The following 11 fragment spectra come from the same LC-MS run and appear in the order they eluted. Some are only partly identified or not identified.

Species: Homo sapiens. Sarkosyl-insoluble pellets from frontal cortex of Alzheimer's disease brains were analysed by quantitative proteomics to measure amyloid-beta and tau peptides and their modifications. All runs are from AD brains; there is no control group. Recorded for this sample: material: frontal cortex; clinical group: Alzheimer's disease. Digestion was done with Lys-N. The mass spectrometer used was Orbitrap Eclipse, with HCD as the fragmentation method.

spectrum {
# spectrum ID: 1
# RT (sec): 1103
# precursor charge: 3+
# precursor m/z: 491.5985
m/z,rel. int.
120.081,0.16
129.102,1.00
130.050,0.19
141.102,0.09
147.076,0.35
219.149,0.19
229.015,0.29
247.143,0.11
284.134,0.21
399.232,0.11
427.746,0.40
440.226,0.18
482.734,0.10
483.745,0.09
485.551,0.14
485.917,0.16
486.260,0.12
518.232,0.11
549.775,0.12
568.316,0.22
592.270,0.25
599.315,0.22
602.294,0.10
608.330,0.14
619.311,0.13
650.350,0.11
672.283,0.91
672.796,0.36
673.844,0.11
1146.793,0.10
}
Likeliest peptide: KFVEDTK[+57.0215]KGVHQ (moderate, 65%)
Labelled peaks:
- 147.076: y1+
- 284.134: y2+
- 440.226: y4+
- 568.316: y5+
- 427.746: y7++
- 549.775: y9++
- 599.315: y10++
- 619.311: b5+
- 130.050: y1-NH3+
- 485.917: parent-NH3+++
- 120.081: F immonium

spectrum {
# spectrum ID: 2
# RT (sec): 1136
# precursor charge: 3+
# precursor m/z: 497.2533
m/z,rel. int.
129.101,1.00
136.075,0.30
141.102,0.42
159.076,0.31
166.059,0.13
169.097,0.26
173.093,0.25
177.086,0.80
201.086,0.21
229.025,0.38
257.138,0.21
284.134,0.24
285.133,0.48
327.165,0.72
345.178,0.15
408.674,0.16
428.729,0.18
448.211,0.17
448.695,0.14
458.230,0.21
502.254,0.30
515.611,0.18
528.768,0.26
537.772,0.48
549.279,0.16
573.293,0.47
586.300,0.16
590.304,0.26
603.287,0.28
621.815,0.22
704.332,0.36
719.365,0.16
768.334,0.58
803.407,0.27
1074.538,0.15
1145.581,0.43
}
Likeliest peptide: KKGEGTTTAEAAPATG (strong, 90%)
Labelled peaks:
- 177.086: y2+
- 345.178: y4+
- 129.101: b2++
- 502.254: b10++
- 1074.538: b11+
- 537.772: b11++
- 1145.581: b12+
- 573.293: b12++
- 621.815: b13++
- 159.076: y2-H2O+
- 327.165: y4-H2O+
- 428.729: b9-H2O++
- 528.768: b11-H2O++
- 141.102: int. AP-CO
- 169.097: int. AP
- 173.093: int. TA
- 201.086: int. AE

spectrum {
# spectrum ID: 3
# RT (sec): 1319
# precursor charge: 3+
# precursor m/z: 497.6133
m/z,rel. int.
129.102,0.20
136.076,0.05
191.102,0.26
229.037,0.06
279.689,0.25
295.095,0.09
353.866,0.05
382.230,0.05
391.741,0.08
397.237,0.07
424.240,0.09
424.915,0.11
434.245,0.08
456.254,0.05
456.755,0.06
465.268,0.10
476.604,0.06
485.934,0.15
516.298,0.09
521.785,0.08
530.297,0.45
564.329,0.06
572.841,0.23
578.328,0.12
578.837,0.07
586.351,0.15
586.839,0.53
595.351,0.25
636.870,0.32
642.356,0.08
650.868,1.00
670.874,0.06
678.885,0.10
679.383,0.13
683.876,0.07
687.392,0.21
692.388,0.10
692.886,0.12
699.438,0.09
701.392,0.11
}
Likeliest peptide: KRSTITSREIQTA (strong, 90%)
Labelled peaks:
- 191.102: y2+
- 530.297: b9++
- 586.839: b10++
- 650.868: b11++
- 701.392: b12++
- 456.254: b4-NH3+
- 521.785: b9-NH3++
- 578.328: b10-NH3++
- 642.356: b11-NH3++
- 692.388: b12-H2O++
- 692.886: b12-H2O++ M+1

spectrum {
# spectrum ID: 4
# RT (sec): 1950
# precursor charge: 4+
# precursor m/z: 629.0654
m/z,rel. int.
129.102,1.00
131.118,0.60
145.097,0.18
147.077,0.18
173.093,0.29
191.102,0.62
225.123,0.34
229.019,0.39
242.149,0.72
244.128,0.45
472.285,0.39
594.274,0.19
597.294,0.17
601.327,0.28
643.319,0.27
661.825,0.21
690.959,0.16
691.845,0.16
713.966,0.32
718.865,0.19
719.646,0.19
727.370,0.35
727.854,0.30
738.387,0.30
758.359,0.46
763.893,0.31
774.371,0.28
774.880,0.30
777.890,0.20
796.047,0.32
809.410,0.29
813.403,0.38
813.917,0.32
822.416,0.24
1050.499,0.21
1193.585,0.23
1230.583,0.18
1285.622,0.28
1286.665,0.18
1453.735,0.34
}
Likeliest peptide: KLTASEQAHPQEPAESAHEPRLS (strong, 90%)
Labelled peaks:
- 472.285: y4+
- 601.327: y5+
- 738.387: y6+
- 809.410: y7+
- 1193.585: y11+
- 597.294: y11++
- 661.825: y12++
- 774.371: y14++
- 1050.499: y19++
- 242.149: b5-H2O++
- 774.880: y14++ M+1

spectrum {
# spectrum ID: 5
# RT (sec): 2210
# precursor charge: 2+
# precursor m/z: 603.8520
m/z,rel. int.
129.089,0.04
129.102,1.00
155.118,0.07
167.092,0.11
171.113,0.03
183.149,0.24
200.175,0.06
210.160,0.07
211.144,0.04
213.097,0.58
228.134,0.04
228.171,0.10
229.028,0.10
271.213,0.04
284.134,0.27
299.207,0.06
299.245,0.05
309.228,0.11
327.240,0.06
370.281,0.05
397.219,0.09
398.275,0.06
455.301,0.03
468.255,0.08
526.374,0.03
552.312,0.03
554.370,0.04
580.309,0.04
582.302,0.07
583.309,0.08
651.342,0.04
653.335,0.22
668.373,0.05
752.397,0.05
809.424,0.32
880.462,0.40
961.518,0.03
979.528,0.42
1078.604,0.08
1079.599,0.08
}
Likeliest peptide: KVVAGVANALAH[+57.0215] (strong, 90%)
Labelled peaks:
- 213.097: y1+
- 284.134: y2+
- 397.219: y3+
- 468.255: y4+
- 582.302: y5+
- 653.335: y6+
- 752.397: y7+
- 809.424: y8+
- 880.462: y9+
- 979.528: y10+
- 1078.604: y11+
- 228.171: b2+
- 327.240: b3+
- 398.275: b4+
- 455.301: b5+
- 554.370: b6+
- 210.160: b2-H2O+
- 211.144: b2-NH3+
- 309.228: b3-H2O+
- 200.175: a2+
- 299.245: a3+
- 370.281: a4+
- 526.374: a6+
- 171.113: int. VA
- 228.134: int. VAG
- 1079.599: y11+ M+1

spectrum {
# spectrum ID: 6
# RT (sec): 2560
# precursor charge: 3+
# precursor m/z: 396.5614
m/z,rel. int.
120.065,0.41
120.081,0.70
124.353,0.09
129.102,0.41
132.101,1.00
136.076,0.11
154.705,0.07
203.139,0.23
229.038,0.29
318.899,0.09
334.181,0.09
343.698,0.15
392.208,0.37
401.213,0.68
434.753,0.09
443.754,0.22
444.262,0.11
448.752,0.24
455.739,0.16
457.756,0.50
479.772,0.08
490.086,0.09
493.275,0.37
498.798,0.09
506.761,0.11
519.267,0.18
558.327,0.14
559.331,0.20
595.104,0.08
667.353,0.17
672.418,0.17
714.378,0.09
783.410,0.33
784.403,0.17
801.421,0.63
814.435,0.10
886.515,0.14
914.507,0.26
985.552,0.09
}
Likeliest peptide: KE[+57.0215]RSGVSLAAL (weak, 55%); alternatively [+57.0215]-KERSGVSLAAL (very weak, 10%)
Labelled peaks (best match):
- 132.101: y1+
- 203.139: y2+
- 714.378: b6+
- 801.421: b7+
- 401.213: b7++
- 914.507: b8+
- 457.756: b8++
- 985.552: b9+
- 493.275: b9++
- 783.410: b7-H2O+
- 784.403: b7-NH3+
- 392.208: b7-H2O++
- 448.752: b8-H2O++
- 886.515: a8+

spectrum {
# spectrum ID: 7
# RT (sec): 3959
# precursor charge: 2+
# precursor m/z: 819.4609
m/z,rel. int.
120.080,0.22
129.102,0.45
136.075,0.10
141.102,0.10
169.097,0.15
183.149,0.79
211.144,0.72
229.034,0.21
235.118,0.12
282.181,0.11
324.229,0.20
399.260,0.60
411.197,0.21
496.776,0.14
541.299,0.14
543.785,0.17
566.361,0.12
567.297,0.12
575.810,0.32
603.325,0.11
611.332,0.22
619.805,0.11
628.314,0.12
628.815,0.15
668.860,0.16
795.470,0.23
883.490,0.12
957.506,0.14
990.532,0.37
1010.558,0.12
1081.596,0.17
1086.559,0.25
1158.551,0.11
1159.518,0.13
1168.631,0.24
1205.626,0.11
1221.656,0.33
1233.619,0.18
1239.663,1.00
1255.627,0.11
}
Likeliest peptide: KPVQISAASQASAPILG (strong, 90%)
Labelled peaks:
- 399.260: y4+
- 566.361: b5+
- 795.470: b8+
- 1010.558: b10+
- 1081.596: b11+
- 541.299: b11++
- 1168.631: b12+
- 1239.663: b13+
- 668.860: b14++
- 496.776: b10-H2O++
- 575.810: b12-H2O++
- 1221.656: b13-H2O+
- 611.332: b13-H2O++
- 282.181: int. API
- 324.229: int. PIL

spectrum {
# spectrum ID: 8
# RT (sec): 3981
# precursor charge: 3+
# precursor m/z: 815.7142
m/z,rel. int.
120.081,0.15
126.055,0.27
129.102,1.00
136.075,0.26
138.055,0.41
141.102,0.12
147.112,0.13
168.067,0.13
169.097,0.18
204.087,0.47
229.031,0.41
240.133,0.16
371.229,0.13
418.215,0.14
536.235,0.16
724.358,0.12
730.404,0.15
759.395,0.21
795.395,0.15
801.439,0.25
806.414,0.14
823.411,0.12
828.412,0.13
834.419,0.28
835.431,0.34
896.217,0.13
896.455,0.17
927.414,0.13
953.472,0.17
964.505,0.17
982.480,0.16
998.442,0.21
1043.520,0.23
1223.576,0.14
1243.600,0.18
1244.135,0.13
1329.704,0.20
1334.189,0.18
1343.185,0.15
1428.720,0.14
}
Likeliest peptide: unassigned

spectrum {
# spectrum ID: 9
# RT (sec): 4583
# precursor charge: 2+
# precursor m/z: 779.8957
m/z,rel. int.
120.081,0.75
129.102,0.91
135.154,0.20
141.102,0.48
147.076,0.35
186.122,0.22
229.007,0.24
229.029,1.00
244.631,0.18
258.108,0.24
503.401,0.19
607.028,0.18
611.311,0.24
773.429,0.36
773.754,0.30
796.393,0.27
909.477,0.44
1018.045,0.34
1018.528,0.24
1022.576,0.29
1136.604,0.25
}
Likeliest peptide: KGD[+57.0215]GPVQGIINFEQ (very weak, 35%); alternatively K[+57.0215]GDGPVQGIINFEQ (very weak, 20%); alternatively [+57.0215]-KGDGPVQGIINFEQ (very weak, 15%)
Labelled peaks (best match):
- 147.076: y1+
- 186.122: b2+
- 611.311: b6+
- 796.393: b8+
- 909.477: b9+
- 1136.604: b11+
- 258.108: y2-H2O+
- 120.081: F immonium

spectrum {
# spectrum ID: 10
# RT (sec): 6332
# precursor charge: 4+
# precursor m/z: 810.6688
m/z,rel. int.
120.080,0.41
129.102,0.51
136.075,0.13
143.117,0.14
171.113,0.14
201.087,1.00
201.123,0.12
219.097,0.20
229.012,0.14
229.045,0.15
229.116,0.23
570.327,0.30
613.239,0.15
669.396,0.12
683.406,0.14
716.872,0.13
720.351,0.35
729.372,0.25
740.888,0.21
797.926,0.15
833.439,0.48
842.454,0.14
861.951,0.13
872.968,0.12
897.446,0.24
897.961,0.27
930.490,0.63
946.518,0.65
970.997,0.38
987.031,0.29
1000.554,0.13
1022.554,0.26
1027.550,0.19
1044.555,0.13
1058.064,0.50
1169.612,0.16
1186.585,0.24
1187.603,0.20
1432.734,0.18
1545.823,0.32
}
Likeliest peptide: KESGDVLLSGAEIFAELGEVIKGVK[+57.0215]PAHC[+57.0215]E (very weak, 15%); alternatively KESGDVLLSGAEIFAELGEVIK[+57.0215]GVKPAHC[+57.0215]E (very weak, 10%); alternatively KESGDVLLSGAEIFAELGE[+57.0215]VIKGVKPAHC[+57.0215]E (very weak, 10%)
Labelled peaks (best match):
- 613.239: y5+
- 740.888: y13++
- 861.951: y15++
- 970.997: y17++
- 1027.550: y18++
- 729.372: b7+
- 842.454: b8+
- 1186.585: b12+
- 120.080: F immonium

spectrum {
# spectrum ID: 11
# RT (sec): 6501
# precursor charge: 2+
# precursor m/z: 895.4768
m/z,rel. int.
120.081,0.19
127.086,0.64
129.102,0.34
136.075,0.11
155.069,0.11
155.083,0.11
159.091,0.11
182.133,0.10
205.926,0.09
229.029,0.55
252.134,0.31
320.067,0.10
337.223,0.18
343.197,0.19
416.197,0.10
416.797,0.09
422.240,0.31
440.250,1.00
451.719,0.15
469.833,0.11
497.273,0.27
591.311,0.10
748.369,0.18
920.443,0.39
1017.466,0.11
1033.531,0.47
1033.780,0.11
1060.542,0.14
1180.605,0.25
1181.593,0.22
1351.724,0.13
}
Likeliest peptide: [+57.0215]-PPPQGDVTALFLGPPGLG (strong, 85%)
Labelled peaks:
- 343.197: y4+
- 440.250: y5+
- 497.273: y6+
- 155.083: b1+
- 252.134: b2+
- 748.369: b7+
- 920.443: b9+
- 1033.531: b10+
- 1180.605: b11+
- 127.086: a1+
- 120.081: F immonium